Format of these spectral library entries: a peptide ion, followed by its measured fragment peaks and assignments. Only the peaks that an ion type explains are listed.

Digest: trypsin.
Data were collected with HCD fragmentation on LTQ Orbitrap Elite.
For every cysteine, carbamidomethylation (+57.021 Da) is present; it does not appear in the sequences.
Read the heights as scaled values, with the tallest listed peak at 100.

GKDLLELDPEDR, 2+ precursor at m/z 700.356
175.119   42 y1
186.123   30 b2
516.240   100 y4
631.265   20 y5
744.353   39 y6
873.398   44 y7
884.466   19 b8
986.477   41 y8
1099.561   23 y9
1214.583   30 y10
Probability: 0.99

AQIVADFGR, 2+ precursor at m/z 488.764
120.081   27 immonium F
171.113   4 int. VA
175.120   12 y1
183.077   31 b2-NH3
185.165   44 int. IV-CO
200.103   100 b2
213.161   25 int. IV
232.140   5 y2
286.143   5 int. VAD
313.188   17 b3
379.211   39 y3
494.238   11 y4
565.274   46 y5
664.343   81 y6
777.425   92 y7
888.465   10 y8-NH3
Probability: 0.99

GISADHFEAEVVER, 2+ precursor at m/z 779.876
143.118   41 a2
171.113   47 b2
175.120   80 y1
240.133   22 b3-H2O
258.144   43 b3
274.103   18 int. SAD
502.300   33 y4
558.270   41 y9 2+
581.264   45 b6
686.316   18 y12-NH3 2+
694.817   19 y12 2+
702.374   52 y6
728.334   39 b7
771.374   100 prec-NH3 2+
831.434   88 y7
978.484   90 y8
1115.561   25 y9
1230.575   38 y10
1231.573   50 y10 isotope
Probability: 0.99